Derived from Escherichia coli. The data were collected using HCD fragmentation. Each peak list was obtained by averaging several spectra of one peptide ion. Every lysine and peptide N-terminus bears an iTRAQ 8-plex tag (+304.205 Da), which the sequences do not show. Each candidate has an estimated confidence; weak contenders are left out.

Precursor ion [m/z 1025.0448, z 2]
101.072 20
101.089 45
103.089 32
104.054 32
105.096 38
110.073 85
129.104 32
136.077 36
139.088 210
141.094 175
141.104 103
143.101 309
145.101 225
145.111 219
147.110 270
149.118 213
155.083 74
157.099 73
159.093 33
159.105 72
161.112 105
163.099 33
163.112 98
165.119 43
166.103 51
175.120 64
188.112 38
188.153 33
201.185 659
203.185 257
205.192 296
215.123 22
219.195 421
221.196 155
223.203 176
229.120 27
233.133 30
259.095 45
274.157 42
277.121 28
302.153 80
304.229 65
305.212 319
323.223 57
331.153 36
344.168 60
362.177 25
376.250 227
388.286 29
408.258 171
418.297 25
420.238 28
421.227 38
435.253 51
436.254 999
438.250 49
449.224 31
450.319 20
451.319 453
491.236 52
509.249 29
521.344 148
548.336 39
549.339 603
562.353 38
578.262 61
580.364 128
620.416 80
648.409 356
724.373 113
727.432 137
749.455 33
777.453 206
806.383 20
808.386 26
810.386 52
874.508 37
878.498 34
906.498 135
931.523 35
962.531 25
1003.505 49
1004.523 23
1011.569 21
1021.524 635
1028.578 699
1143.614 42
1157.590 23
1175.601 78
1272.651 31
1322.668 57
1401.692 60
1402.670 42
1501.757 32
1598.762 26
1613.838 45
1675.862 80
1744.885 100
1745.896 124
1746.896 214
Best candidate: MLVEEDPGFFEK
Match confidence: firm, 99%
Elemental formula: C80[13C]14H145N19[15N]2O27S; Matched intensity: 48%; Source protein: Carbonic anhydrase 2 (can, P61517); Species: Escherichia coli; Order taken from the database: none
Matched peaks: 104.05: imm(M), 155.08: int. PG, 229.12: int. VE, 259.10: int. EE, 277.12: int. FE, 302.15: int. PGF, 305.21: cleaved tag, 408.26: a1, 436.25: b1, 449.22: int. PGFF, 451.32: y1, 521.34: a2, 549.34: b2, 562.35: y2-18, 578.26: int. PGFFE, 580.36: y2, 620.42: a3, 648.41: b3, 727.43: y3, 749.46: a4, 777.45: b4, 874.51: y4, 878.50: a5, 906.50: b5, 931.52: y5, 1003.51: b6-18, 1004.52: b6-18 isotope, 1021.52: b6, 1028.58: y6, 1143.61: y7, 1157.59: b8-18, 1175.60: b8, 1272.65: y8, 1322.67: b9, 1401.69: y9, 1613.84: y11